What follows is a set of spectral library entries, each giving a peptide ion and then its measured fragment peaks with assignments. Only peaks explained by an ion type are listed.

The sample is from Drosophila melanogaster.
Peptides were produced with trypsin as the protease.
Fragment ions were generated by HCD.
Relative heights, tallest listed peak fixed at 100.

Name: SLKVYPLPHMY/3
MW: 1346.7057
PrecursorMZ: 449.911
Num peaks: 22
104.054 9 immonium M
110.072 27 immonium H
136.076 54 immonium Y
173.129 41 a2
182.082 5 y1
201.124 23 b2
313.122 7 y2
329.219 5 b3
366.161 22 PHM internal
391.235 8 KVY internal
410.278 9 b4-H2O
428.288 29 b4
445.257 6 PLPH internal
488.287 8 KVYP internal
529.227 8 y4-H2O
547.236 79 y4
563.356 10 a5
573.344 7 b5-H2O
576.300 7 PLPHM internal
591.353 100 b5
688.407 12 b6
757.372 7 y6
Confidence in the match: high, 99%